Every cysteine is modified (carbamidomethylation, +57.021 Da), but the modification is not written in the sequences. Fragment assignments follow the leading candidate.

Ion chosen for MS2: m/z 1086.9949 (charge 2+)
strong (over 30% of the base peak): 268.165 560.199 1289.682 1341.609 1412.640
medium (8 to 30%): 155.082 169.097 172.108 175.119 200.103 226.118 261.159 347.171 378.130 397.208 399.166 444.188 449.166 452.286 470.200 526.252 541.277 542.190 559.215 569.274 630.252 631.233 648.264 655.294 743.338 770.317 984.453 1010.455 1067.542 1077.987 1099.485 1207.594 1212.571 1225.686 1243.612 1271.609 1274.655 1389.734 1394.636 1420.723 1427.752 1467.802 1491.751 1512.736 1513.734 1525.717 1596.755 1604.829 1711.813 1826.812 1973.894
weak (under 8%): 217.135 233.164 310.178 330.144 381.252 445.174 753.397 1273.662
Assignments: y2 (310.178) | y3 (397.208) | y4 (526.252) | y5 (655.294) | y6 (770.317) | y8 (984.453) | y9 (1099.485) | y10 (1212.571) | y11 (1341.609) | y12 (1412.640) | y13 (1525.717) | y14 (1596.755) | y15 (1711.813) | y16 (1826.812) | y17 (1973.894) | b2 (200.103) | b3 (347.171) | b6 (648.264) | y12-H2O (1394.636) | b3-NH3 (330.144) | b4-H2O (444.188) | b4-NH3 (445.174) | b5-H2O (559.215) | b5-NH3 (560.199) | b6-H2O (630.252) | b6-NH3 (631.233) | b7-H2O (743.338) | a2 (172.108) | precursor-H2O²⁺ (1077.987) | internal FDD (378.130) | internal AFDD (449.166)
Top hit: QAFDDAIAELDTLDEESYK (secure)
PTMs: none; Calculated mass: 2171.9746 Da; Mass error: +0.3 ppm; Cleavages seen: 15 of 18; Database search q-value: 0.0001; Residues the ladder does not order: Q1-A2, T12-L13, Y18-K19

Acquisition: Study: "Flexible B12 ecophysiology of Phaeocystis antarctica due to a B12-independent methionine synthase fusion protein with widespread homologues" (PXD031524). The sample is from Phaeocystis antarctica. For digestion, trypsin was used. Mass spectrometer used: Q Exactive.